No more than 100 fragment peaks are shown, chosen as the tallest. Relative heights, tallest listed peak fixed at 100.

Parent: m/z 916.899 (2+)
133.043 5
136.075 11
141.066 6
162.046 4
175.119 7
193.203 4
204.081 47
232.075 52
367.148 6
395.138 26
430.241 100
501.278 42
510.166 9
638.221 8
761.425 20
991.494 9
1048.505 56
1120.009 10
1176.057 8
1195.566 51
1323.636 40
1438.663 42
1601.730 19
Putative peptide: C(+57.02)AYDGAFGDDFLAPTGR (near certain, 99%)
Mods: carbamidomethylation on C1
Explained intensity: 95%
Stretches of unproven order: C1-A2, G5-A6, F11-L12, P14-G16
Peaks accounted for:
133.043 a1
136.075 imm. Y
175.119 y1
204.081 a2
232.075 b2
367.148 a3
395.138 b3
430.241 y4
501.278 y5
510.166 b4
638.221 b6
761.425 y7
991.494 y9
1048.505 y10
1195.566 y11
1323.636 y13
1438.663 y14
1601.730 y15

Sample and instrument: The study asks how marine diatoms respond at the proteome level to scarce zinc and cobalt, and identifies two Zn/Co responsive proteins (ZCRP-A and ZCRP-B). In this dataset, Thalassiosira pseudonana cultures grown with added zinc (no cobalt) or with a range of added cobalt (no zinc) were analysed by label-free global proteomics. Sample details: organism: Thalassiosira pseudonana; strain: CCMP1335; material: whole cells; treatment: zinc added (no cobalt); time: log phase; medium: EDTA-buffered trace metal seawater medium. For digestion, trypsin was used. The measurements were made on Q Exactive.